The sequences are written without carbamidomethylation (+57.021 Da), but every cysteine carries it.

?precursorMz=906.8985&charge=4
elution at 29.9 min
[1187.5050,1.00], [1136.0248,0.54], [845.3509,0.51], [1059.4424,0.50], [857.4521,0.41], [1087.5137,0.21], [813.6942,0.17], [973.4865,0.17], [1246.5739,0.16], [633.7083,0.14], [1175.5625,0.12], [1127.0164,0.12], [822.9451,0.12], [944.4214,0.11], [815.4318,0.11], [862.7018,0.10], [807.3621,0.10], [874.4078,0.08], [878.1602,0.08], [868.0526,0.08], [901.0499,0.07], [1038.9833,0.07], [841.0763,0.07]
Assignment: REESPMDVDQPS(+79.97)PSAQDTQSIASDGTPQGEKEK
Assignment confidence: 80%
Competing matches: anything else (prob. 20%)
Observed mass: 3623.565 Da
Fragment ions:
[1187.5050,1.00] "b10+", [1136.0248,0.54] "none", [845.3509,0.51] "b7+", [1059.4424,0.50] "b9+", [857.4521,0.41] "none", [1087.5137,0.21] "y21++", [813.6942,0.17] "none", [973.4865,0.17] "y9+", [1246.5739,0.16] "y12+", [633.7083,0.14] "none", [1175.5625,0.12] "y11+", [1127.0164,0.12] "none", [822.9451,0.12] "none", [944.4214,0.11] "b8+", [815.4318,0.11] "y7+", [862.7018,0.10] "none", [807.3621,0.10] "none", [874.4078,0.08] "none", [878.1602,0.08] "none", [868.0526,0.08] "none", [901.0499,0.07] "none", [1038.9833,0.07] "y20++", [841.0763,0.07] "none"

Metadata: The sample was prepared from Homo sapiens. Proteolysis was carried out with trypsin. For these measurements the instrument was Q Exactive.